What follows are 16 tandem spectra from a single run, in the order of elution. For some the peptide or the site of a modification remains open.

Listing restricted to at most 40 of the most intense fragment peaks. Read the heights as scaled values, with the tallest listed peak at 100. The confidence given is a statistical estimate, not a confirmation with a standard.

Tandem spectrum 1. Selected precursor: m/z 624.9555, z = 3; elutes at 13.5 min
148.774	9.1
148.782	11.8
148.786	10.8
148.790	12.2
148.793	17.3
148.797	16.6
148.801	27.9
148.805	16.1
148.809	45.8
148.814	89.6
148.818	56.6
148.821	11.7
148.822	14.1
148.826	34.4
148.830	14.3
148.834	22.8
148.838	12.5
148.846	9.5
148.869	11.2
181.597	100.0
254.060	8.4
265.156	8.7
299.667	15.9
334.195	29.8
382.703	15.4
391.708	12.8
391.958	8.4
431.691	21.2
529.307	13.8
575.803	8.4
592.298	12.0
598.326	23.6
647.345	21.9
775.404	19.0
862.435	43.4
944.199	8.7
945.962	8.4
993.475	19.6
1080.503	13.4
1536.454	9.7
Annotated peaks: 647.345 [y6], 775.404 [y7], 862.435 [y8], 993.475 [y9], 1080.503 [y10], 529.307 [b2], 265.156 [b2++], 598.326 [b3-H3PO4], 299.667 [b3-H3PO4++], 391.708 [b5-H3PO4++], 431.691 [b5-H2O++], 592.298 [precursor-H3PO4+++]
Top candidate: [+304.2071]-SHS[+79.9663]PSMSQSGSQLR (confidence 0.98)
Intensity explained: 26%; Measured neutral mass: 1871.845 Da; Order not shown by the fragments: S1-H2, S3-P4, S9-R14

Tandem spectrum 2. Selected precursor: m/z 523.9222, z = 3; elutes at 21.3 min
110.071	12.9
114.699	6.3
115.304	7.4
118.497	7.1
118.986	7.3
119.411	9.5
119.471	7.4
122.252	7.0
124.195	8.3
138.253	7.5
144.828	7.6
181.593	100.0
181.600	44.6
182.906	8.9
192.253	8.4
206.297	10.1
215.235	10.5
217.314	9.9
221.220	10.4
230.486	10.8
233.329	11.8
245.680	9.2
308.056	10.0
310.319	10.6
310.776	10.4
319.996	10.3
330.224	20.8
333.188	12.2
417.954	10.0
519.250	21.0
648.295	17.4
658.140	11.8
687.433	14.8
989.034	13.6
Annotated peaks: 333.188 [y3], 519.250 [y5], 648.295 [y6], 687.433 [b4-H3PO4], 110.071 [immonium H]
Top candidate: [+304.2071]-SIT[+79.9663]VHEGESAR (confidence 0.45); alternatively [+304.2071]-S[+79.9663]ITVHEGESAR (confidence 0.40)
Same sequence; the site is what is uncertain.
Measured neutral mass: 1568.745 Da

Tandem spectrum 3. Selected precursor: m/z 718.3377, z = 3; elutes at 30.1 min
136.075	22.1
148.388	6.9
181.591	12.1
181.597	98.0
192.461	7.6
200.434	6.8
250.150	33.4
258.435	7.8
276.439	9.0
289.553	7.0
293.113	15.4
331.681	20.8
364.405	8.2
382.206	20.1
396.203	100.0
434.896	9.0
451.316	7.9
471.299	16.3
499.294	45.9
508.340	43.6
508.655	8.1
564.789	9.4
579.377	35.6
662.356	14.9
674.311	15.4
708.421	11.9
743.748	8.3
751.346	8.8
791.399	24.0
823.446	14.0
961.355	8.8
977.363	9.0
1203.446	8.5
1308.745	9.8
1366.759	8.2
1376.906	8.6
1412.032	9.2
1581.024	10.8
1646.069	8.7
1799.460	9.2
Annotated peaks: 451.316 [y1], 508.340 [y2], 579.377 [y3], 708.421 [y4], 823.446 [y5], 499.294 [b2], 250.150 [b2++], 662.356 [b3], 331.681 [b3++], 791.399 [b4], 396.203 [b4++], 674.311 [b10-H3PO4++], 471.299 [a2], 293.113 [YE internal], 136.075 [immonium Y]
Top candidate: [+304.2071]-GHYEVT[+79.9663]GSDDEAGK[+304.2071] (confidence 0.50); alternatively [+304.2071]-GHYEVTGS[+79.9663]DDEAGK[+304.2071] (confidence 0.50)
Same sequence; the site is what is uncertain.
Measured neutral mass: 2151.991 Da

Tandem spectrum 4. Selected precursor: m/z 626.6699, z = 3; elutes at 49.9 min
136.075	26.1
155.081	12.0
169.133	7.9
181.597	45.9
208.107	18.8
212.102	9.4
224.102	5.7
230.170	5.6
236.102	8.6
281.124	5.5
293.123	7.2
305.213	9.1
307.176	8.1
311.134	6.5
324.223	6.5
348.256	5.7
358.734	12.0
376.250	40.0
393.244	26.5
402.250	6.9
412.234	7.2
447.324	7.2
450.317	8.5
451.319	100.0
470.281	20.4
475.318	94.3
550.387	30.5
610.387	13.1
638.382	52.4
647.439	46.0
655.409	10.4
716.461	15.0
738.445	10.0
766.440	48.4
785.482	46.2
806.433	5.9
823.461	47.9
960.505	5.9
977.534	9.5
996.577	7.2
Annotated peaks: 451.319 [y1], 550.387 [y2], 647.439 [y3], 324.223 [y3++], 376.250 [b1], 475.318 [b2], 638.382 [b3], 766.440 [b4], 823.461 [b5], 977.534 [b7], 716.461 [y4-H3PO4], 358.734 [y4-H3PO4++], 402.250 [y5-H3PO4++], 806.433 [b5-NH3], 960.505 [b7-NH3], 348.256 [a1], 447.324 [a2], 610.387 [a3], 738.445 [a4], 155.081 [GP internal], 212.102 [GPG internal], 136.075 [immonium Y], 305.213 [intact tag]
Top candidate: [+304.2071]-AVYQGPGSS[+79.9663]PVK[+304.2071] (confidence 0.98)
Intensity explained: 71%; Measured neutral mass: 1876.988 Da; Order not shown by the fragments: P6-G7, S8-S9

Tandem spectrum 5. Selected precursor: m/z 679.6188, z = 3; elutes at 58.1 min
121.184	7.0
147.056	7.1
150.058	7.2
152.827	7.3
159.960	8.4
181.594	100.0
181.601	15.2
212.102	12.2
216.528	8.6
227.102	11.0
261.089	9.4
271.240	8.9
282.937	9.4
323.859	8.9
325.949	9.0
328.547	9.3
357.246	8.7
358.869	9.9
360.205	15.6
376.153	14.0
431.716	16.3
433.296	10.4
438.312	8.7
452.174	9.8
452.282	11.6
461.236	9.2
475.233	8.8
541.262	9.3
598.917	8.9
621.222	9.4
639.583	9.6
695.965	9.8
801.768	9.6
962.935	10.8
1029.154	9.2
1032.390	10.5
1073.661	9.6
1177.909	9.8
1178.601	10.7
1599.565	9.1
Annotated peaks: 150.058 [y1], 376.153 [y3], 452.282 [b1], 261.089 [y2-H2O]
Top candidate: [+304.2071]-FES[+79.9663]PDSQASAEQPEM (confidence 0.55)
Measured neutral mass: 2035.835 Da

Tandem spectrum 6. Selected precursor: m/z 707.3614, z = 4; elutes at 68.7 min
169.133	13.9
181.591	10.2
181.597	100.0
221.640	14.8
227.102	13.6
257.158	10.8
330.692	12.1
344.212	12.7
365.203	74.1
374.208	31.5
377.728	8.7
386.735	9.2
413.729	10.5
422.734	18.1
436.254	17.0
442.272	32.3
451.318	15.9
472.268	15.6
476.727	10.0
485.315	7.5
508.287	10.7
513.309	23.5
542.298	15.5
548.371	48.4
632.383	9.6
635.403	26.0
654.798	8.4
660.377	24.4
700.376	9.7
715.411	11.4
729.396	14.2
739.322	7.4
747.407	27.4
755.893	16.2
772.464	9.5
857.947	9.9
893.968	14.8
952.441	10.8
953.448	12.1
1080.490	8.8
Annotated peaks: 451.318 [y1], 548.371 [y2], 635.403 [y3], 772.464 [y4], 386.735 [y4++], 442.272 [b1], 221.640 [b1++], 513.309 [b2], 257.158 [b2++], 660.377 [b3], 330.692 [b3++], 747.407 [b4], 374.208 [b4++], 422.734 [b5++], 472.268 [b6++], 377.728 [y4-H2O++], 700.376 [y11-H2O++], 857.947 [y14-H3PO4++], 729.396 [b4-H2O], 365.203 [b4-H2O++], 413.729 [b5-H2O++], 542.298 [b8-H3PO4++], 485.315 [a2], 632.383 [a3]
Top candidate: [+304.2071]-HAFSPVAS[+79.9663]VESASGETLHSPK[+304.2071] (confidence 0.45); alternatively [+304.2071]-HAFSPVASVESAS[+79.9663]GETLHSPK[+304.2071] (confidence 0.20); alternatively [+304.2071]-HAFSPVASVES[+79.9663]ASGETLHSPK[+304.2071] (confidence 0.20); alternatively [+304.2071]-HAFSPVASVESASGET[+79.9663]LHSPK[+304.2071] (confidence 0.10)
Same sequence; the site is what is uncertain.
Measured neutral mass: 2825.416 Da

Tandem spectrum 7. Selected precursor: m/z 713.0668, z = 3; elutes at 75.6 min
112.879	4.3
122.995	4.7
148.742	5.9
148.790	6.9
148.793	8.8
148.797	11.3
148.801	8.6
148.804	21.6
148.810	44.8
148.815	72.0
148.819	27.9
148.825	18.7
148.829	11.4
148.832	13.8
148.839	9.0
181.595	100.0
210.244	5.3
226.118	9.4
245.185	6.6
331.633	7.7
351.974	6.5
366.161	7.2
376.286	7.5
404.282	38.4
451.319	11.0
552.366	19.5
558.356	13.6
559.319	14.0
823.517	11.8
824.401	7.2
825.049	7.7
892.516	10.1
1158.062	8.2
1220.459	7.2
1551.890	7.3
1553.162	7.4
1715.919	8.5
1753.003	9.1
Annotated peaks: 451.319 [y1], 552.366 [y2], 823.517 [y5], 404.282 [b1], 558.356 [b3], 892.516 [b7-H3PO4], 376.286 [a1]
Top candidate: [+304.2071]-VPGPPGT[+79.9663]PQVTAVTK[+304.2071] (confidence 0.90)
Intensity explained: 19%; Measured neutral mass: 2136.179 Da; Order not shown by the fragments: P2-G3, P4-V10, T11-V13

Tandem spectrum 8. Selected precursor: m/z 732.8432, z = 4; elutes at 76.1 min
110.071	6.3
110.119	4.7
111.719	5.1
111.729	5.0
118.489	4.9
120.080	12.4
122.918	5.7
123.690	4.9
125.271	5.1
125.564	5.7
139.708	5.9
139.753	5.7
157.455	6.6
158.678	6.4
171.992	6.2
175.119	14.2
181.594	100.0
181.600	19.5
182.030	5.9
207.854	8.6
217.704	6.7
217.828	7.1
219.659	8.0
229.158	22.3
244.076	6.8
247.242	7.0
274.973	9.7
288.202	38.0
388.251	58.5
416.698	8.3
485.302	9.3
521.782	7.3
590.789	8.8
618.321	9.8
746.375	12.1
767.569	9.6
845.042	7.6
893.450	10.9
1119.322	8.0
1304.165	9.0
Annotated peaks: 175.119 [y1], 288.202 [y2], 618.321 [y5], 746.375 [y6], 893.450 [y7], 485.302 [b2-H3PO4], 120.080 [immonium F]
Top candidate: [+304.2071]-T[+79.9663]PPSTPPATANLSADDDFQNTDLR (confidence 0.75); alternatively [+304.2071]-TPPST[+79.9663]PPATANLSADDDFQNTDLR (confidence 0.10); alternatively [+304.2071]-TPPS[+79.9663]TPPATANLSADDDFQNTDLR (confidence 0.05)
Same sequence; the site is what is uncertain.
Measured neutral mass: 2927.344 Da

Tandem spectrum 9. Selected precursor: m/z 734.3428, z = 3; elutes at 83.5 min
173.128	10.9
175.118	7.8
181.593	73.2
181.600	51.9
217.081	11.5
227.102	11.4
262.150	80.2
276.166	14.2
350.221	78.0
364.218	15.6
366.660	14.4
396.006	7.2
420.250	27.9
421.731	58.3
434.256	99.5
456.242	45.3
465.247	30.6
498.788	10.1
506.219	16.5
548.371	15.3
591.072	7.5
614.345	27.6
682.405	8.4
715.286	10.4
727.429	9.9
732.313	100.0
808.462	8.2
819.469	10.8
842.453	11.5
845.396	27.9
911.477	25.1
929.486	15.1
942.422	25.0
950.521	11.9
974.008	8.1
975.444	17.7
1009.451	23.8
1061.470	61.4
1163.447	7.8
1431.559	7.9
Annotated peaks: 175.118 [y1], 262.150 [y2], 506.219 [y4], 732.313 [y6], 366.660 [y6++], 845.396 [y7], 1061.470 [y9], 434.256 [b1], 715.286 [y6-NH3], 614.345 [b3-H3PO4], 727.429 [b4-H3PO4], 842.453 [b5-H3PO4], 929.486 [b6-H3PO4], 1009.451 [b6-H2O], 217.081 [SE internal], 227.102 [PE internal]
Top candidate: [+304.2071]-EPT[+79.9663]LDSISELPEEDSR (confidence 0.99)
Intensity explained: 48%; Measured neutral mass: 2200.007 Da; Order not shown by the fragments: P2-I7, S8-E9, P11-E12, E13-D14

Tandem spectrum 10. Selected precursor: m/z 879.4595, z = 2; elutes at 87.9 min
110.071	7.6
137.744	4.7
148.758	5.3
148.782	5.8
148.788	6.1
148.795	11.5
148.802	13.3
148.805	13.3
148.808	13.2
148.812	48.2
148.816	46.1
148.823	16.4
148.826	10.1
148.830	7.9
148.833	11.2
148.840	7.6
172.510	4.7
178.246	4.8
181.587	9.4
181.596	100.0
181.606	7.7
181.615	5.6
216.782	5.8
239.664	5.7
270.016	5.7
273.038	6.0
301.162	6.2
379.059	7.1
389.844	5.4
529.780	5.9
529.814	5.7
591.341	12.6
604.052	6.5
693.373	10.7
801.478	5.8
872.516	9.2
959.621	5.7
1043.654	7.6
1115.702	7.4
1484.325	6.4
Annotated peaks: 591.341 [b3], 801.478 [b5], 872.516 [b6], 110.071 [immonium H]
Top candidate: [+304.2071]-SQAPLAPIHT[+79.9663]PEL (confidence 0.90)
Intensity explained: 7%; Measured neutral mass: 1756.904 Da; Order not shown by the fragments: S1-A3, P4-L5, P7-L13

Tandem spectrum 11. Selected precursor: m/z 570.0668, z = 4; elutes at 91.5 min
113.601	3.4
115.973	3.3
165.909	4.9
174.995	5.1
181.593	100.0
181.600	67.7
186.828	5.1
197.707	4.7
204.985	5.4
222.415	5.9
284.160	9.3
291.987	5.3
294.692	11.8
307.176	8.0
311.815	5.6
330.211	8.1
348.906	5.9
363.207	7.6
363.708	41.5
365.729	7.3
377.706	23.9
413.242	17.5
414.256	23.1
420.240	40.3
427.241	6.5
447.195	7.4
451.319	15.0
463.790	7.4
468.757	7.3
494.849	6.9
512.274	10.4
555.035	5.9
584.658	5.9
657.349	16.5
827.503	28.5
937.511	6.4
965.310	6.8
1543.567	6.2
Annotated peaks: 451.319 [y1], 294.692 [y2++], 330.211 [y3++], 365.729 [y4++], 827.503 [y5], 414.256 [y5++], 463.790 [y6++], 420.240 [b1], 657.349 [b4-H3PO4]
Top candidate: [+304.2071]-DPAS[+79.9663]PVTSLVVPAAHK[+304.2071] (confidence 0.98)
Intensity explained: 28%; Measured neutral mass: 2276.238 Da; Order not shown by the fragments: P2-V10

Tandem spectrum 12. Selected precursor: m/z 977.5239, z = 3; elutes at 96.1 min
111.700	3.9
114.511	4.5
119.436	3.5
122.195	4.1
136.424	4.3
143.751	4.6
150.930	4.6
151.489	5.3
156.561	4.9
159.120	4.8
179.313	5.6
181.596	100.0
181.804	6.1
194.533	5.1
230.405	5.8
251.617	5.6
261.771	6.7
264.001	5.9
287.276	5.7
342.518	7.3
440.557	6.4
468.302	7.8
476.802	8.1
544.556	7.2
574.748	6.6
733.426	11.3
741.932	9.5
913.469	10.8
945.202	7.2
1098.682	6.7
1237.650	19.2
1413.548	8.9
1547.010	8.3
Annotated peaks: 913.469 [y8], 1237.650 [y12], 476.802 [b3++], 468.302 [b3-NH3++], 741.932 [b9-H3PO4++]
Top candidate: [+304.2071]-K[+304.2071]QSVFGASS[+79.9663]LPAGVGVPEQLDR (confidence 0.30); alternatively [+304.2071]-K[+304.2071]QSVFGAS[+79.9663]SLPAGVGVPEQLDR (confidence 0.20); alternatively [+304.2071]-K[+304.2071]QS[+79.9663]VFGASSLPAGVGVPEQLDR (confidence 0.05)
Same sequence; the site is what is uncertain.
Measured neutral mass: 2929.550 Da

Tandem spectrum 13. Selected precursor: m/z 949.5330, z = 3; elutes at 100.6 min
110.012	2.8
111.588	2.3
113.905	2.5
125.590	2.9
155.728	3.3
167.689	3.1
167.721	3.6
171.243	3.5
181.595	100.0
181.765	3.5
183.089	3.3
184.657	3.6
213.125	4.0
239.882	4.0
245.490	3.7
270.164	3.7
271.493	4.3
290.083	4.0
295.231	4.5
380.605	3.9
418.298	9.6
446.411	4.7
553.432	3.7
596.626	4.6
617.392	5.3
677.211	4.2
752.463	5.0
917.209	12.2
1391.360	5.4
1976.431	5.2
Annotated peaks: 752.463 [y4], 418.298 [b1], 617.392 [b3]
Top candidate: [+304.2071]-IAQPAAPPARPAS[+79.9663]ALNLAGPFK[+304.2071] (confidence 0.60)
Measured neutral mass: 2845.577 Da

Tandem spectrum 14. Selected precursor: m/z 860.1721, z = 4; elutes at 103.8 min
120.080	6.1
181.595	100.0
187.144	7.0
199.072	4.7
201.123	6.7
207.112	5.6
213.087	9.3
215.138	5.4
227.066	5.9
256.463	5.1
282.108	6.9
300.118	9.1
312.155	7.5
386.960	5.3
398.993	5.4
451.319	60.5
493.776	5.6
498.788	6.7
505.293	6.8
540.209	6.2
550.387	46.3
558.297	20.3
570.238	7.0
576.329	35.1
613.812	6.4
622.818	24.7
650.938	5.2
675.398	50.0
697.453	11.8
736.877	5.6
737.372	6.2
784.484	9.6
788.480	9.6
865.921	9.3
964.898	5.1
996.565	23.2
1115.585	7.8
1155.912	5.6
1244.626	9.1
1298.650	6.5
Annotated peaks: 451.319 [y1], 550.387 [y2], 697.453 [y3], 784.484 [y4], 996.565 [y6], 498.788 [y6++], 505.293 [b2], 576.329 [b3], 675.398 [b4], 788.480 [b5], 1115.585 [b8-H3PO4], 1244.626 [b9-H3PO4], 187.144 [TI-CO internal], 201.123 [VT internal], 213.087 [PD internal], 215.138 [TI internal], 282.108 [PDS-H2O internal], 300.118 [PDS internal], 120.080 [immonium F]
Top candidate: [+304.2071]-EAAVLS[+79.9663]EEELDQEVTIGDEPDSFVK[+304.2071] (confidence 0.90)
Intensity explained: 56%; Measured neutral mass: 3436.659 Da; Order not shown by the fragments: E1-A2, S6-E19, P20-D21

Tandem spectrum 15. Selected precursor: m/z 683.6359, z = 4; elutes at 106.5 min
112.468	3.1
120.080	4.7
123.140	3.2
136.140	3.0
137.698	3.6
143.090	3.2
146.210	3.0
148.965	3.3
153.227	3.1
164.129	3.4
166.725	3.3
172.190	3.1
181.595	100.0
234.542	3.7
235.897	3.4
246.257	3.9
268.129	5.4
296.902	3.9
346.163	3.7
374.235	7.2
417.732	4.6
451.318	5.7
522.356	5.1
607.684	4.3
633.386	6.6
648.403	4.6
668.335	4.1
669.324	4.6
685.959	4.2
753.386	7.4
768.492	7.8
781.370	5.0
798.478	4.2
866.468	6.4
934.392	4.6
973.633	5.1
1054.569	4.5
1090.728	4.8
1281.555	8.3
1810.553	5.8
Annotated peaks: 451.318 [y1], 522.356 [y2], 973.633 [y6], 648.403 [y10++], 753.386 [b4], 866.468 [b5], 633.386 [y3-NH3], 768.492 [b5-H3PO4]
Top candidate: [+304.2071]-S[+79.9663]PALLPSTVEGPPGAPLLQAK[+304.2071] (confidence 0.90)
Intensity explained: 17%; Measured neutral mass: 2730.514 Da; Order not shown by the fragments: S1-L4, P6-G11, P12-A15, P16-Q19

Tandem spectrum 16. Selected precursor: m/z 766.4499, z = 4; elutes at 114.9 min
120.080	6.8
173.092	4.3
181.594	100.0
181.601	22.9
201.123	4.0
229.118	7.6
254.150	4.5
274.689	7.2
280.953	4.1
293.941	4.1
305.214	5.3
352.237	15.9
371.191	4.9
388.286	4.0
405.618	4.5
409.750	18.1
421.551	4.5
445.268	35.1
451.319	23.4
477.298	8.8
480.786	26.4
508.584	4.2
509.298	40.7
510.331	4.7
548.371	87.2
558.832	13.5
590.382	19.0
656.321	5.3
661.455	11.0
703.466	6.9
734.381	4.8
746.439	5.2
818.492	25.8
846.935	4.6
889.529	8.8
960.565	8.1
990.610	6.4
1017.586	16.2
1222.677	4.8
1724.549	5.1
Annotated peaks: 451.319 [y1], 548.371 [y2], 274.689 [y2++], 661.455 [y3], 990.610 [y6], 477.298 [b2], 590.382 [b3], 703.466 [b4], 818.492 [b5], 889.529 [b6], 960.565 [b7], 1017.586 [b8], 371.191 [LDAA internal], 305.214 [intact tag]
Top candidate: [+304.2071]-TALLDAAGVASLLTTAEAVVTEIPK[+304.2071] (confidence 0.90)
Intensity explained: 40%; Measured neutral mass: 3061.770 Da; Order not shown by the fragments: T1-A2, V9-V19, V20-E22

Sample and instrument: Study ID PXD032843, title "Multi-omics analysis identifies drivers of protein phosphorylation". Organism: Mus musculus. The study asks which genetic factors drive protein phosphorylation across genetically diverse mice. Heart, kidney and liver from one male and one female mouse of each of 58 Collaborative Cross strains were profiled for proteins, phosphopeptides and transcripts. Phosphorylation QTL were mapped and mediation analysis identified kinases and other regulators. Each run is a TMT multiplex of many mice. Sample conditions: strain: Collaborative Cross strains (mixed in multiplex); material: heart; treatment: fasted 6 hours; extract: Fe-NTA phosphopeptide enrichment; multiplexed samples: male and female mice of 58 Collaborative Cross strains plus pooled reference. Digest: trypsin. The experiment used HCD for fragmentation.